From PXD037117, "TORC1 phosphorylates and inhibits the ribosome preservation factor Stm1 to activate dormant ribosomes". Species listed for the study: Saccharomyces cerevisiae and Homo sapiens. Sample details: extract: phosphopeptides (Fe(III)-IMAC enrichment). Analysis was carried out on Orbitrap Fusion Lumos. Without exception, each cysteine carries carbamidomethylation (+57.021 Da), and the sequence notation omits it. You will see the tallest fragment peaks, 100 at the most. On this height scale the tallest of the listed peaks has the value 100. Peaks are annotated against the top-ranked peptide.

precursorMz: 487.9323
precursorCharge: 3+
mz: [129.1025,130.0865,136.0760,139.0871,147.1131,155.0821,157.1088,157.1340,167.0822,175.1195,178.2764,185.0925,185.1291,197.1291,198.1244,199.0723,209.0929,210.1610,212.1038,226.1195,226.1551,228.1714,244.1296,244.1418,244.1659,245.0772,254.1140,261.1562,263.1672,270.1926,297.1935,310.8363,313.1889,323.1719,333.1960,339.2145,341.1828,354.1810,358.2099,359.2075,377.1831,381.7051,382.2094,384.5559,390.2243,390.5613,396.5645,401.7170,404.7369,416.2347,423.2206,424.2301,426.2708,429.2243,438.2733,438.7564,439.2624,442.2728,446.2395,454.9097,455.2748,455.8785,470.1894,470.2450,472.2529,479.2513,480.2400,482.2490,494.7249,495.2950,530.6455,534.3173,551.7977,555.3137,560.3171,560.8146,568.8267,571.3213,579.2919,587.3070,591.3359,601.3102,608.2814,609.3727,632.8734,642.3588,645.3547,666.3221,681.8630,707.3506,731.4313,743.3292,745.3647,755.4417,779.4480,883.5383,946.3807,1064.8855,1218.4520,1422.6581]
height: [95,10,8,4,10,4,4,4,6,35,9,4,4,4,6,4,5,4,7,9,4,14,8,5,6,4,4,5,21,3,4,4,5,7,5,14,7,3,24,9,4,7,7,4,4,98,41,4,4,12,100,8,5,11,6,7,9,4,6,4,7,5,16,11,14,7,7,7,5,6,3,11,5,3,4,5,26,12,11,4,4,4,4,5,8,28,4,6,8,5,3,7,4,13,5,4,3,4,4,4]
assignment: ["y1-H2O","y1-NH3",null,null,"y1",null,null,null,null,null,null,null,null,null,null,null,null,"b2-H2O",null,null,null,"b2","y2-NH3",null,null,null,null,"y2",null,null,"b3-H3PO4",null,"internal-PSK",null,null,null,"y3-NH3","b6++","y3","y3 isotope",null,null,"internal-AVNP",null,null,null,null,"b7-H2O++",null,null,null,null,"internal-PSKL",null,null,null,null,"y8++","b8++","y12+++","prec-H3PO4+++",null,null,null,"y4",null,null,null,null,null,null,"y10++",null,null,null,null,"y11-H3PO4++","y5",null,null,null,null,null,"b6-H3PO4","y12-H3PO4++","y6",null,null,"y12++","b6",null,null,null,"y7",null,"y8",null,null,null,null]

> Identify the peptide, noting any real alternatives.
VKS[Phospho]PSKLAVNPNK (confidence 99%)